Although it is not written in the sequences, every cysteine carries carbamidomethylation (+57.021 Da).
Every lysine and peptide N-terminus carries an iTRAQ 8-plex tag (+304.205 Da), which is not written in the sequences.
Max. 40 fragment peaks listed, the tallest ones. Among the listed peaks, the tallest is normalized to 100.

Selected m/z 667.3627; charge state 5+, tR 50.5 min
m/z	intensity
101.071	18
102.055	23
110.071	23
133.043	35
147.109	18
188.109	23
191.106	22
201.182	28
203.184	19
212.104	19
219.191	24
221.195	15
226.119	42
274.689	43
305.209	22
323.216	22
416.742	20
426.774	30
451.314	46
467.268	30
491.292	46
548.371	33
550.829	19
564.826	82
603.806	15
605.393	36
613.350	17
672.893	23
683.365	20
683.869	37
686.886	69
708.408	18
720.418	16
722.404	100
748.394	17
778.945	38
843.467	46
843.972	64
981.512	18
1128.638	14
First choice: KDEFPFALEVQTLPQTCDGPK
Reliability: 99%
Molecular formula: C129[13C]21H238N35[15N]3O44S; Calculated mass: 3331.7890 Da; Share of listed intensity explained: 68%; Bonds covered: 14 of 20; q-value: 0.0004; Neutral mass: 3331.777 Da; Order not shown by the fragments: K1-D2, V10-L13, P14-Q15, T16-C17
What each peak is:
- 101.071: immonium Q
- 102.055: immonium E
- 133.043: immonium C(cam)
- 226.119: int PQ
- 274.689: y2^2
- 305.209: intact tag
- 426.774: b2^2
- 451.314: y1
- 491.292: b3^2
- 548.371: y2
- 564.826: b4^2
- 603.806: y8^2
- 605.393: y3
- 613.350: b5^2
- 686.886: b6^2
- 720.418: y4
- 722.404: b7^2
- 778.945: b8^2
- 843.467: b9^2
- 843.972: b9^2 iso1
- 981.512: y6
- 1128.638: b4

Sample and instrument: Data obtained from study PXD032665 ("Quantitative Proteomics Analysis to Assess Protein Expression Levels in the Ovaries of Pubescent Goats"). Material from Capra hircus was analysed. Conditions of this sample: strain: Anhui white goat; material: ovary; itraq mix: prepubertal and pubertal ovaries. Enzyme used for proteolysis: trypsin. The instrument used was Q Exactive HF.